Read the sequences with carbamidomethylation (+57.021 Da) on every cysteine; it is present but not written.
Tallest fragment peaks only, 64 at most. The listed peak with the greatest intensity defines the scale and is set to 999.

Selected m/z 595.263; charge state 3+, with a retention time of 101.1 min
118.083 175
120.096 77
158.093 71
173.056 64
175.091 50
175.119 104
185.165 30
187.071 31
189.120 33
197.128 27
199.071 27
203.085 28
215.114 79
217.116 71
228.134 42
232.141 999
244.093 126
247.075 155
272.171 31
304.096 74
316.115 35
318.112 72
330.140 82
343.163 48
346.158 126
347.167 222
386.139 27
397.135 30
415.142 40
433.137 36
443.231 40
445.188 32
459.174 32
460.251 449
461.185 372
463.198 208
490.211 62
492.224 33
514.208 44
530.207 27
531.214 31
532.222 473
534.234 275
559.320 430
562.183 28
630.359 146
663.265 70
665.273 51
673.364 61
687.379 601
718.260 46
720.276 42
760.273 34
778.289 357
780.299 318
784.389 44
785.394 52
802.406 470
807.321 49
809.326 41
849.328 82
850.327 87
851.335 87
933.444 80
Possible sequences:
* [Dimethyl:2H(4)]-DAEDAMDAMDGAVLDGR | highly likely
Modifications: a deuterated dimethyl label on the N-terminus
Elemental formula: C70H110[2H]4N20O30S2
Theoretical neutral mass: 1782.7702 Da
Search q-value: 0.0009
Protein match: Serine/arginine-rich splicing factor 2 (Srsf2, Q62093)
Residues: 67-83
Fragment assignments:
118.083 175 ?
120.096 77 a1
158.093 71 y1-NH3
173.056 64 int. DG
175.091 50 int. AM-CO
175.119 104 y1
185.165 30 ?
187.071 31 int. DA
189.120 33 ?
197.128 27 ?
199.071 27 ?
203.085 28 int. AM
215.114 79 y2-NH3
217.116 71 ?
228.134 42 int. GAV
232.141 999 y2
244.093 126 int. DGA
247.075 155 int. MD
272.171 31 ?
304.096 74 int. MDG
316.115 35 int. AED
318.112 72 int. DAM
330.140 82 y3-NH3
343.163 48 int. DGAV
346.158 126 ?
347.167 222 y3
386.139 27 ?
397.135 30 ?
415.142 40 ?
433.137 36 int. DAMD
443.231 40 ?
445.188 32 b4-H2O
459.174 32 ?
460.251 449 y4
461.185 372 ?
463.198 208 b4
490.211 62 ?
492.224 33 ?
514.208 44 ?
530.207 27 ?
531.214 31 ?
532.222 473 ?
534.234 275 b5
559.320 430 y5
562.183 28 ?
630.359 146 y6
663.265 70 ?
665.273 51 b6
673.364 61 ?
687.379 601 y7
718.260 46 ?
720.276 42 ?
760.273 34 ?
778.289 357 ?
780.299 318 b7
784.389 44 y8-H2O
785.394 52 ?
802.406 470 y8
807.321 49 ?
809.326 41 ?
849.328 82 ?
850.327 87 ?
851.335 87 b8
933.444 80 y9

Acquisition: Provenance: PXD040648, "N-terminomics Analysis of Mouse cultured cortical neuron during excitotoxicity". Sample origin: Mus musculus. Sample details: strain: C57BL/6; material: primary cortical neurons (embryonic, 7 days in vitro); medium: neurobasal medium with B27; extract: N-terminal peptide enrichment (TAILS); fraction: fraction 1. Digested with trypsin. The measurements used LTQ Orbitrap as the mass spectrometer and HCD for fragmentation.